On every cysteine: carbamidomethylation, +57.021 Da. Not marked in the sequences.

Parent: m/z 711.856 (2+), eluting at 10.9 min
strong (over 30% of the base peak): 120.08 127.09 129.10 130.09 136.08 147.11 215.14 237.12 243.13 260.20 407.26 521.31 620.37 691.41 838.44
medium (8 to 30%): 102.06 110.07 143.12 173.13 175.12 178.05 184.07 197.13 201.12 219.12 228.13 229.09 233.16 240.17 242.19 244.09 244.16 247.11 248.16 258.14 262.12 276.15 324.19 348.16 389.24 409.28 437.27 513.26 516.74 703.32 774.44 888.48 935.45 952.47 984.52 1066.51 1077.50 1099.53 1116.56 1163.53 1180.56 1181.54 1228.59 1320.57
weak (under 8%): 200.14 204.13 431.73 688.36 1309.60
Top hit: IENNNM(ox)AVNFIK
Probability: 0.99
Modified residues: oxidation on M6 | Elemental formula: C61H99N17O20S | Backbone bonds with an ion: 11 of 11 | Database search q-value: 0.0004 | Taxon: Dictyostelium discoideum | Measured neutral mass: 1421.697 Da | Residues whose order the peaks leave open: none
Peak labels:
Imm-E: 102.06
Imm-F: 120.08
y1-H2O: 129.10
y1-NH3: 130.09
y1: 147.11
a2: 215.14
internal NN: 229.09
y2-H2O: 242.19
b2: 243.13
internal EN: 244.09
y2: 260.20
internal NF: 262.12
y3: 407.26
y4: 521.31
y5: 620.37
y6: 691.41
y7-CH4SO: 774.44
y7: 838.44
y8-NH3: 935.45
y8: 952.47
y9: 1066.51
b10: 1163.53
y10: 1180.56
y11: 1309.60

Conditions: Species listed for the study: Dictyostelium discoideum and Salmonella enterica subsp. enterica serovar Typhimurium str. 14028S. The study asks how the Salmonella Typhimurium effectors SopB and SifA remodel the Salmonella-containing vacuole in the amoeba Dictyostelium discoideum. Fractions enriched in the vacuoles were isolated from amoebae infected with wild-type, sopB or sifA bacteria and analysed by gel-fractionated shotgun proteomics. Experimental condition: fraction: gel slice 3. The sample was digested using trypsin. The fragmentation method was HCD, and the measurements were made on Q Exactive.